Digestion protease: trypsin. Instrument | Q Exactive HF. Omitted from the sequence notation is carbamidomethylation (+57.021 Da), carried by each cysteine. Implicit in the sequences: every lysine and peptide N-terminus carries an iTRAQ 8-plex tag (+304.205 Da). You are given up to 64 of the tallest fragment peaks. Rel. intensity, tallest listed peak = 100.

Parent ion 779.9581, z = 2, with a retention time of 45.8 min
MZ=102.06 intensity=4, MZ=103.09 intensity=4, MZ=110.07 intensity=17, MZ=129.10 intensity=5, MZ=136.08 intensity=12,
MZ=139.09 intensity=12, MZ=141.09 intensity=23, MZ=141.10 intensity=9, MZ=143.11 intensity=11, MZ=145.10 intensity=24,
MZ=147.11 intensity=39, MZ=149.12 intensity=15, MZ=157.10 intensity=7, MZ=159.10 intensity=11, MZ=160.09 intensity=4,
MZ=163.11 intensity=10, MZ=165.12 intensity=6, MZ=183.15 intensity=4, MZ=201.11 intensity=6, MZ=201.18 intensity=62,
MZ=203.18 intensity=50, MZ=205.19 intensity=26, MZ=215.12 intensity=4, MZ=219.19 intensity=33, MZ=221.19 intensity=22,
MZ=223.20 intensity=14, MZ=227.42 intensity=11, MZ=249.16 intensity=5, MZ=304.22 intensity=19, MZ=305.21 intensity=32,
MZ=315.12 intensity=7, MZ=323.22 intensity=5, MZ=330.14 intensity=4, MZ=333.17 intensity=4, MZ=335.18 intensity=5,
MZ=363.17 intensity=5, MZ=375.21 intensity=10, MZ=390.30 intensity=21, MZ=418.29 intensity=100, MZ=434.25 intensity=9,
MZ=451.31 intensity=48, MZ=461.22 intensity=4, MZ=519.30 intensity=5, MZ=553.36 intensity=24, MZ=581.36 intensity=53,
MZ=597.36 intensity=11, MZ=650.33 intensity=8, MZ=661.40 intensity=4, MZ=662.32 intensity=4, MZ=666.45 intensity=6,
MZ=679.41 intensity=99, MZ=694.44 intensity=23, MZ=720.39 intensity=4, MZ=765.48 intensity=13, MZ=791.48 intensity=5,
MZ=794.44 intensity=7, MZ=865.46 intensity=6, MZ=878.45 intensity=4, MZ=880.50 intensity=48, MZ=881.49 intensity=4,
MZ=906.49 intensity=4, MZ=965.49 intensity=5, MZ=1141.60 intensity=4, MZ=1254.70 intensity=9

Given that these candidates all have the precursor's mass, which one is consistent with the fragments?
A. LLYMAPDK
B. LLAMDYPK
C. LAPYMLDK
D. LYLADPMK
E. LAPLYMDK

LYLADPMK, labeled D. b and y ions that find a matching peak: 4 for A, 2 for B, 3 for C, 9 for D and 2 for E.

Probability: 98%
Peak assignments: 418.29 b1, 679.41 y3, 581.36 b2, 451.31 y1, 880.50 b5, 305.21 cleaved tag, 553.36 a2, 694.44 b3, 390.30 a1, 765.48 b4, 136.08 imm Y, 794.44 y4, 666.45 a3, 865.46 y5, 661.40 y3-H2O, 1141.60 y7